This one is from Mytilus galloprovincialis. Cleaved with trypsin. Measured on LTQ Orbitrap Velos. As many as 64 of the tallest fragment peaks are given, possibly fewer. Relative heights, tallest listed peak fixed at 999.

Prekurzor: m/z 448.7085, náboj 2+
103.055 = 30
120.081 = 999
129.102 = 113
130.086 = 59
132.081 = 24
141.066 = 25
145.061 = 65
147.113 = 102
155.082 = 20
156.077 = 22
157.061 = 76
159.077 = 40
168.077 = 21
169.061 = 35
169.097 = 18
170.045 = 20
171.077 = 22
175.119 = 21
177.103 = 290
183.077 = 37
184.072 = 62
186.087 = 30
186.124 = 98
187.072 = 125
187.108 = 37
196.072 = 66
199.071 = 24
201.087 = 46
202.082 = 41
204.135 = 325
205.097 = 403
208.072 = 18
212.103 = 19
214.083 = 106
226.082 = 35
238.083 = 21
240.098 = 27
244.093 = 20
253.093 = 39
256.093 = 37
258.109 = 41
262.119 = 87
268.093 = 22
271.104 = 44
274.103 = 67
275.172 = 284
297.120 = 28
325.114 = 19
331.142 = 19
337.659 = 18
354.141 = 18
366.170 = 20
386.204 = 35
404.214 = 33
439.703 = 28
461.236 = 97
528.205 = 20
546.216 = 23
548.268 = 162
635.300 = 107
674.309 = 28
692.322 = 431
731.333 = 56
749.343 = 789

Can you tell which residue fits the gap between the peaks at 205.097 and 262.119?
The two peaks differ by 57.022; this matches glycine (G), residue mass 57.021.

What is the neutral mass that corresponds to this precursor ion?
895.402 Da, calculated as (m/z − 1.00728) × 2.

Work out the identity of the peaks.
120.081 is imm F, 749.343 is y9, 692.322 is y8, 205.097 is b2, 204.135 is y2, 177.103 is a2, 275.172 is y3, 548.268 is y6, 187.072 is internal GE, 129.102 is y1-H2O, 635.300 is y7, 147.113 is y1, 186.124 is y2-H2O, 461.236 is y5, 262.119 is b3, 274.103 is internal SGE, 145.061 is internal GS, 184.072 is internal GGS-H2O, 130.086 is y1-NH3, 731.333 is y9-H2O, 201.087 is internal EA, 202.082 is internal GGS, 258.109 is internal GEA, 159.077 is internal GE-CO, 187.108 is y2-NH3, 256.093 is internal SGE-H2O, 183.077 is internal EA-H2O, 386.204 is y4-H2O, 169.061 is internal GE-H2O, 404.214 is y4, 439.703 is p-H2O 2+, 674.309 is y8-H2O, 240.098 is internal GEA-H2O, 366.170 is y9-H2O 2+, 331.142 is b4-H2O, 337.659 is y8-H2O 2+

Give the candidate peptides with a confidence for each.
- FGGSSGEAGK (99%)

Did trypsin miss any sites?
No.

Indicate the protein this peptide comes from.
Nucleolin (MGAL_10B047439, A0A8B6EPX2), residues 412 to 421.

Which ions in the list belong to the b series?
b2 and b3.

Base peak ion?
The annotation at m/z 120.081 is imm F, which stands for the immonium ion of phenylalanine.